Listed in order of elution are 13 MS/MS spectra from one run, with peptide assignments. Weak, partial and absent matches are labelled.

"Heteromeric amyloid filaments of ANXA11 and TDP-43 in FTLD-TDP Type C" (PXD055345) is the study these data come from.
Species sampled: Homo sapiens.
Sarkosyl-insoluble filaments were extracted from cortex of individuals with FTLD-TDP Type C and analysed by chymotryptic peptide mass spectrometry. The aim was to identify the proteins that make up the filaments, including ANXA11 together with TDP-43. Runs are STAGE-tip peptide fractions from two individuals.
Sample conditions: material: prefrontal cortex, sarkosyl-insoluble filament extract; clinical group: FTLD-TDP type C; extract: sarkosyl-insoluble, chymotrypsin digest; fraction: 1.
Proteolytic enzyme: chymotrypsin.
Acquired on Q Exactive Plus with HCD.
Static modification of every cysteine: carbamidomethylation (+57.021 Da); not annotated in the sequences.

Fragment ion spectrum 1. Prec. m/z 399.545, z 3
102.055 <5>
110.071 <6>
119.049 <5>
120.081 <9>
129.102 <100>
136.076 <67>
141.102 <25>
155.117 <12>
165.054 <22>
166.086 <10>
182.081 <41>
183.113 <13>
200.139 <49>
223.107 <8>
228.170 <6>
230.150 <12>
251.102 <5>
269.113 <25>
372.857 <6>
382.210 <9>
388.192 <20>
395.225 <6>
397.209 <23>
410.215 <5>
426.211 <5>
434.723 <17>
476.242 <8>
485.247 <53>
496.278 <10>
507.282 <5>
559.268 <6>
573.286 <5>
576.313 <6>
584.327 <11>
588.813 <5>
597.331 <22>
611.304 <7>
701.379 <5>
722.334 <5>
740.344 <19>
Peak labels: 182.081 (y1 +Y), 269.113 (y2 +S), 397.209 (y3 +K), 496.278 (y4 +V), 611.304 (y5 +D), 740.344 (y6 +E), 434.723 (y7 2+ +K), 485.247 (y8 2+ +T), 251.102 (y2-H2O), 722.334 (y6-H2O), 426.211 (y7-NH3 2+), 476.242 (y8-H2O 2+), 200.139 (a2), 228.170 (internal VK), 230.150 (internal TK), 102.055 (imm(E)), 136.076 (imm(Y))
Best match: NITKEDVKSY 0.99
Mods: none | Precursor neutral mass: 1195.613 Da

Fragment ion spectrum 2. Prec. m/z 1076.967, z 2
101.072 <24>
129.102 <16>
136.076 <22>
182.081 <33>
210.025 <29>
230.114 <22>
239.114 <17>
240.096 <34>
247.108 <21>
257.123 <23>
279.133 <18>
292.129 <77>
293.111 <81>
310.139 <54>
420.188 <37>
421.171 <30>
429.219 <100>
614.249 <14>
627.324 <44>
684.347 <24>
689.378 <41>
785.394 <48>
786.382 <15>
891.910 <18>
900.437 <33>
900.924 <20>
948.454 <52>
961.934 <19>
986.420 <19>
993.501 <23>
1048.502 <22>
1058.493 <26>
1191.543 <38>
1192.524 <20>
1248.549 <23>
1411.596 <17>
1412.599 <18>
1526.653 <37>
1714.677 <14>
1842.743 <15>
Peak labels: 182.081 (y1 +Y), 310.139 (y2 +Q), 429.219 (b4), 627.324 (b6 +PT), 684.347 (b7 +G), 785.394 (b8 +T), 948.454 (b9 +Y), 1191.543 (b11 +QN(+0.98)), 1248.549 (b12 +G), 1411.596 (b13 +Y), 1526.653 (b14 +D), 292.129 (y2-H2O), 293.111 (y2-NH3), 420.188 (y3-H2O), 421.171 (y3-NH3), 1058.493 (b10-H2O), 230.114 (internal TQ), 257.123 (internal QQ), 101.072 (imm(Q)), 136.076 (imm(Y)), 1412.599 (b13 iso1)
Best match: RTGNPTGTYQN(+0.98)GYDSTQQY selected as M+1 0.90
Mods: deamidation on N11 | Precursor neutral mass: 2151.919 Da (M+1 peak)

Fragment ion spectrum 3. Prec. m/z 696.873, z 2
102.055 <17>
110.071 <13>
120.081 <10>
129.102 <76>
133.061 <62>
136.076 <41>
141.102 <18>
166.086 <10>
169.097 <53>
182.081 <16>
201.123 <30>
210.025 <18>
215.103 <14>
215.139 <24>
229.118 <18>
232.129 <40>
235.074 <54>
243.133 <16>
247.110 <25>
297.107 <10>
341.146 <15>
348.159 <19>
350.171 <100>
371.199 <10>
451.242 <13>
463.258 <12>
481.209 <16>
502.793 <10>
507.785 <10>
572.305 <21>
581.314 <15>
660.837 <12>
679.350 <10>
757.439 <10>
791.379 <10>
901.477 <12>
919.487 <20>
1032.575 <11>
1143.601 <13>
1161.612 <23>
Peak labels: 133.061 (y1 +N), 232.129 (y2 +V), 243.133 (b2 +EL), 919.487 (b8), 1032.575 (b9 +I), 1161.612 (b10 +E), 581.314 (b10 2+), 215.103 (y2-NH3), 901.477 (b8-H2O), 451.242 (b8-H2O 2+), 507.785 (b9-H2O 2+), 1143.601 (b10-H2O), 572.305 (b10-H2O 2+), 102.055 (a1), 215.139 (a2), 136.076 (imm(Y))
Best match: ELKKAAYDIEVN 0.90
Mods: none | Precursor neutral mass: 1391.731 Da

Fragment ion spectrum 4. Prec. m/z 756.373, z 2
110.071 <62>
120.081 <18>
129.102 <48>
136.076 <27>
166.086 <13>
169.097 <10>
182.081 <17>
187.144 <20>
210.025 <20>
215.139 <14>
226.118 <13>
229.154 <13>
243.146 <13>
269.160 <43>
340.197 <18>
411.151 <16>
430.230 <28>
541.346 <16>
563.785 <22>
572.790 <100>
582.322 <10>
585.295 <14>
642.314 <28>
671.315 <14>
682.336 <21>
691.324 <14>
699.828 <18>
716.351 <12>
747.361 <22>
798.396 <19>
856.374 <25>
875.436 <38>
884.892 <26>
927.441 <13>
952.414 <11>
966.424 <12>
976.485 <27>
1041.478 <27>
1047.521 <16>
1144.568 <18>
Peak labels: 269.160 (y2 +HL), 340.197 (y3 +A), 582.322 (y5 +LE), 798.396 (y7 +SE), 927.441 (y8 +E), 1041.478 (y9 +N), 642.314 (y11 2+ +NK), 699.828 (y12 2+ +D), 585.295 (b5), 747.361 (parent-H2O 2+), 110.071 (imm(H))
Best match: IDNKNESELEAHL 0.99
Mods: none | Precursor neutral mass: 1510.731 Da

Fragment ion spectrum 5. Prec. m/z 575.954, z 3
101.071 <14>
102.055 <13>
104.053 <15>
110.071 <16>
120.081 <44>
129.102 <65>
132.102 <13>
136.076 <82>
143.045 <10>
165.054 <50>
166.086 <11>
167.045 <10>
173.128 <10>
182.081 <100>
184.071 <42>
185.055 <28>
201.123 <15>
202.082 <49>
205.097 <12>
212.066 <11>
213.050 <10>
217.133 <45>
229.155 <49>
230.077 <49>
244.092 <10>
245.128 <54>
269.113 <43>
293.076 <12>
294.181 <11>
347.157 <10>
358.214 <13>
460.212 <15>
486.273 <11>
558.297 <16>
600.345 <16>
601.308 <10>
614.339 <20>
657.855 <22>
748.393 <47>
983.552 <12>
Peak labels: 182.081 (y1 +Y), 269.113 (y2 +S), 748.393 (y12 2+), 230.077 (b2 +ND), 212.066 (b2-H2O), 213.050 (b2-NH3), 202.082 (a2), 173.128 (internal LS-CO), 201.123 (internal LS), 217.133 (internal PF-CO), 244.092 (internal EN), 245.128 (internal PF), 358.214 (internal PFI), 486.273 (internal PFIQ), 101.071 (imm(Q)), 102.055 (imm(E)), 120.081 (imm(F)), 136.076 (imm(Y))
Best match: NDPFIQKEKENLSY selected as M+1 0.60; else other 0.40
Precursor neutral mass: 1724.840 Da (M+1 peak)

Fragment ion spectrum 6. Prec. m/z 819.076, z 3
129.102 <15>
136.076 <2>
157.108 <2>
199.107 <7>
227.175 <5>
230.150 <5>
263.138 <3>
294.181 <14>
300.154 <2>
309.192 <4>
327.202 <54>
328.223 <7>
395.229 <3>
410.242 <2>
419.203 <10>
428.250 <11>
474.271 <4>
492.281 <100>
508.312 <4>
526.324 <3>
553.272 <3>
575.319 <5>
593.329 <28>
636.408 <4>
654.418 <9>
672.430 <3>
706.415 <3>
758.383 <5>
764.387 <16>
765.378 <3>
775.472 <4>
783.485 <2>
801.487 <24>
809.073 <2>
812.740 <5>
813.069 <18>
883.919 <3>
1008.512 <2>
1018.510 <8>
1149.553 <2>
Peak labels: 1008.512 (y10), 1018.510 (y21 2+), 1149.553 (y23 2+ +FD), 419.203 (b3 +RFD), 553.272 (b10 2+), 812.740 (parent-H2O 3+), 813.069 (parent-NH3 3+), 136.076 (imm(Y))
Best match: RFDLSGSRGEAQAAGPSGVSVSRY selected as M+1 0.60; else other 0.40
Precursor neutral mass: 2454.206 Da (M+1 peak)

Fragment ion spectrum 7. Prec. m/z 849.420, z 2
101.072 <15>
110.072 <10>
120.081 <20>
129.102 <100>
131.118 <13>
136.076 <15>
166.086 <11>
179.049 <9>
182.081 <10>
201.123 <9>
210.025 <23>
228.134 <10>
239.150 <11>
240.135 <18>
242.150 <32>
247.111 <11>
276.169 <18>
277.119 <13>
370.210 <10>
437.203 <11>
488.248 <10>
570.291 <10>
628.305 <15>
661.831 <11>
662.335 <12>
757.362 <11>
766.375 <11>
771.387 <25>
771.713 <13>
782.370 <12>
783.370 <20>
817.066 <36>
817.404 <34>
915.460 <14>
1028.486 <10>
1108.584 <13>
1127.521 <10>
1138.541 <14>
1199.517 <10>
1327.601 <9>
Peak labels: 166.086 (y1 +F), 570.291 (y4 +FKE), 782.370 (y6 +PD), 242.150 (b2 +IQ), 370.210 (b3 +Q), 277.119 (y2-H2O), 783.370 (y13-NH3 2+), 628.305 (b11-H2O 2+), 757.362 (b13-NH3 2+), 488.248 (internal PDFK), 101.072 (imm(Q)), 120.081 (imm(F))
Best match: IQQKTDEAPDFKEF selected as M+2 0.90
Mods: none | Precursor neutral mass: 1696.825 Da (M+2 peak)

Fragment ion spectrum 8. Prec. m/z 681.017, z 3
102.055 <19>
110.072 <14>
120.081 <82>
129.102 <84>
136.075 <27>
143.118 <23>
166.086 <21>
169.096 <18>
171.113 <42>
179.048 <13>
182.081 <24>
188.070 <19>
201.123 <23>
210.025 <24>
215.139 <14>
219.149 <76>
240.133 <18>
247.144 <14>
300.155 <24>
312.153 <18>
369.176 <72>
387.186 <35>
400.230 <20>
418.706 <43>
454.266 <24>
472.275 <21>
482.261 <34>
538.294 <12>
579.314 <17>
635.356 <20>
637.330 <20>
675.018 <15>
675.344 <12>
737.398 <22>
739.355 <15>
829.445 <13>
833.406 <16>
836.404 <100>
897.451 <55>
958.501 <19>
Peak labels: 166.086 (y1 +F), 579.314 (y5), 739.355 (y6 +C), 836.404 (y7 +P), 418.706 (y7 2+), 833.406 (y14 2+), 897.451 (y15 2+ +K), 247.144 (b2 +FV), 538.294 (b9 2+), 829.445 (b7-NH3), 219.149 (a2), 201.123 (internal LS), 102.055 (imm(E)), 120.081 (imm(F))
Best match: FVKVRDTTQEPCGRLSF selected as M+1 0.90
Mods: only the fixed ones | Precursor neutral mass: 2040.029 Da (M+1 peak)

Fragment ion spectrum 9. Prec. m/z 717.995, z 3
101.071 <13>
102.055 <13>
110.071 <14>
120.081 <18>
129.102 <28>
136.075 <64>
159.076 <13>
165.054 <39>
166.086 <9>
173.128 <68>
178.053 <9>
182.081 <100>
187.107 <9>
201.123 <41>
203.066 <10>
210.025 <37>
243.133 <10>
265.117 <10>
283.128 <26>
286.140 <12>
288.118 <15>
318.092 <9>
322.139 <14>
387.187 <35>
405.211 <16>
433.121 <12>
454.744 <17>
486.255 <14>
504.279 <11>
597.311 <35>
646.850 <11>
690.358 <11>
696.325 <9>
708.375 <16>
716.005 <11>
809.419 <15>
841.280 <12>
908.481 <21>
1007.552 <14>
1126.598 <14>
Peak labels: 182.081 (y1 +Y), 283.128 (y2 +T), 201.123 (b2 +TV), 696.325 (b6), 809.419 (b7 +L), 405.211 (b7 2+), 908.481 (b8 +V), 454.744 (b8 2+), 1007.552 (b9 +V), 504.279 (b9 2+), 597.311 (b11 2+ +AD), 646.850 (b12 2+ +V), 690.358 (b13 2+ +S), 265.117 (y2-H2O), 322.139 (y3-H2O), 841.280 (y8-H2O), 173.128 (a2), 159.076 (internal GT), 187.107 (internal VS), 203.066 (internal SD), 286.140 (internal VAD), 318.092 (internal SDD), 433.121 (internal SDDD), 110.071 (imm(H)), 136.075 (imm(Y))
Best match: TVDKDHLVVADVSDDDSGTY selected as M+1 0.99
Mods: none | Precursor neutral mass: 2150.963 Da (M+1 peak)

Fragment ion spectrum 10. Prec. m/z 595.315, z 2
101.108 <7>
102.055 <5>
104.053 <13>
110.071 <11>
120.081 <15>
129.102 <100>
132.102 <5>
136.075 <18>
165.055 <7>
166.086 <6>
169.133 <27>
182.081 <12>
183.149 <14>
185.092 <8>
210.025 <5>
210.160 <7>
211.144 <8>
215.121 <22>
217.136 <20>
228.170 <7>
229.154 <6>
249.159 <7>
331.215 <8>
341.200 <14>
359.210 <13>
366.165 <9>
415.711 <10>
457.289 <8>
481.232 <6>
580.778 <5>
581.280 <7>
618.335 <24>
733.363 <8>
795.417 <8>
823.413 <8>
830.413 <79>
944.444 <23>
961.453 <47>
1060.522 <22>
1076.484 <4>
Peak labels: 132.102 (y1 +L), 618.335 (y5), 733.363 (y6 +D), 830.413 (y7 +P), 415.711 (y7 2+), 961.453 (y8 +M), 481.232 (y8 2+), 1060.522 (y9 +V), 228.170 (b2 +KV), 359.210 (b3 +M), 210.160 (b2-H2O), 211.144 (b2-NH3), 341.200 (b3-H2O), 101.108 (a1), 331.215 (a3), 104.053 (imm(M))
Best match: KVMPDSWRGL selected as M+1 0.99
Mods: none | Precursor neutral mass: 1188.615 Da (M+1 peak)

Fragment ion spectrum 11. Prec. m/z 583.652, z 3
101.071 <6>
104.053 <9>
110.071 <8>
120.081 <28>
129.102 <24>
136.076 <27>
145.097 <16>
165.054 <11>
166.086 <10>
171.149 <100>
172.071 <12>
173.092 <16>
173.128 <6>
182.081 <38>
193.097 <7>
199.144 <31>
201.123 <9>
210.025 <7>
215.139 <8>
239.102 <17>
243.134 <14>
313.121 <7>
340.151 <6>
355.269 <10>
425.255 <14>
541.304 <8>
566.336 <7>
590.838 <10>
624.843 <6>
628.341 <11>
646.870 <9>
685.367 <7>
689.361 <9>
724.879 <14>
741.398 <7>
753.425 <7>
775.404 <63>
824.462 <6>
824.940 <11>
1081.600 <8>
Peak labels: 182.081 (y1 +Y), 313.121 (y2 +M), 624.843 (y11 2+), 689.361 (y12 2+ +E), 724.879 (y13 2+ +A), 775.404 (y14 2+ +T), 824.940 (y15 2+ +V), 199.144 (b2 +VV), 171.149 (a2), 145.097 (internal TA-CO), 173.092 (internal TA), 173.128 (internal VT-CO), 201.123 (internal VT), 104.053 (imm(M)), 136.076 (imm(Y))
Best match: VVTAEGLRPVKEVGMY selected as M+1 0.90
Mods: none | Precursor neutral mass: 1747.934 Da (M+1 peak)

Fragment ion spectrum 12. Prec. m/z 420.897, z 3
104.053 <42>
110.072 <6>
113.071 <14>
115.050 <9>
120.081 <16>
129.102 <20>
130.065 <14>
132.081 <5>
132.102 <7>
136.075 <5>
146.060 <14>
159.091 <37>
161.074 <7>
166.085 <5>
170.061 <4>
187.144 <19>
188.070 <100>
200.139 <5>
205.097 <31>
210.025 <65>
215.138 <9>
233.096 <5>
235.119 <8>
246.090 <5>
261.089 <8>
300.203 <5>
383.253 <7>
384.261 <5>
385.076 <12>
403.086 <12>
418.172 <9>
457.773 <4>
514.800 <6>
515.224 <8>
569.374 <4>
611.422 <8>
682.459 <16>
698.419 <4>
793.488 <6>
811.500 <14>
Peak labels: none
Best match: no peptide assigned
Precursor neutral mass: 1259.669 Da

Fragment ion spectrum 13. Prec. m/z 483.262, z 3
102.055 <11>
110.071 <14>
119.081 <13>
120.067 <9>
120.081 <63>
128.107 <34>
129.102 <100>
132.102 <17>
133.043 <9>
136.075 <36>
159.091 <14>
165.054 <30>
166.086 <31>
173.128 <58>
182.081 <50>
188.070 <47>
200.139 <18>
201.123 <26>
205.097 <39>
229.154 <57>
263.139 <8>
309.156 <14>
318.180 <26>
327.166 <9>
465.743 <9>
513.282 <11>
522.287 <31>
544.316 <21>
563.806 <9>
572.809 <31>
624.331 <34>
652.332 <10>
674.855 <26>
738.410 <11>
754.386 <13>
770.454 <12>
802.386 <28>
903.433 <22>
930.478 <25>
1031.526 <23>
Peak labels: 205.097 (y1 +W), 318.180 (y2 +I), 544.316 (y9 2+), 624.331 (y10 2+ +C), 674.855 (y11 2+ +T), 201.123 (b2 +VT), 903.433 (b8), 173.128 (a2), 133.043 (imm(C(cam))), 159.091 (imm(W))
Best match: VTCGTDRIVKIW 0.99
Mods: only the fixed ones | Precursor neutral mass: 1446.764 Da